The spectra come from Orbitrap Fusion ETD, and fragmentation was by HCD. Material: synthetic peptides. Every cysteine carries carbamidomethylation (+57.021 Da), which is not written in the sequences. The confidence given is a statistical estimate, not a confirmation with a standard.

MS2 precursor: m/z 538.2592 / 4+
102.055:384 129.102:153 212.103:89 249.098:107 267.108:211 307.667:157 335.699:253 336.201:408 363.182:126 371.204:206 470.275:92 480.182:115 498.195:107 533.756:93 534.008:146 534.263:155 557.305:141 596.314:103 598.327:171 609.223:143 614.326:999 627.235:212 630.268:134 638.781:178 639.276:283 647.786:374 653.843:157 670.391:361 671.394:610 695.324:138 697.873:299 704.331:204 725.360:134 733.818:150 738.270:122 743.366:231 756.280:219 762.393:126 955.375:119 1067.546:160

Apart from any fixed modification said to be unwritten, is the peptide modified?
No, there is none to report.

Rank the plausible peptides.
1) EHSGSEEAQKPNLEGSVSHK [confident]

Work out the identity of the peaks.
m/z 102.055: a1+
m/z 129.102: y1-H2O+
m/z 212.103: int(PN)
m/z 249.098: b2-H2O+
m/z 267.108: b2+
m/z 307.667: y6++
m/z 363.182: y7-H2O++
m/z 371.204: y3+
m/z 470.275: y4+
m/z 480.182: b5-H2O+
m/z 498.195: b5+
m/z 533.756: p-H2O++++
m/z 534.008: p-NH3++++
m/z 534.263: p-NH3++++ 13C
m/z 557.305: y5+
m/z 596.314: y6-H2O+
m/z 598.327: y11++
m/z 609.223: b6-H2O+
m/z 614.326: y6+
m/z 627.235: b6+
m/z 638.781: b12-H2O++
m/z 639.276: b12-NH3++
m/z 647.786: b12++
m/z 653.843: y12-NH3++
m/z 695.324: b13-H2O++
m/z 697.873: y13++
m/z 704.331: b13++
m/z 725.360: y7-H2O+
m/z 738.270: b7-H2O+
m/z 743.366: y7+
m/z 756.280: b7+
m/z 762.393: y14++
m/z 955.375: b9+
m/z 1067.546: y10+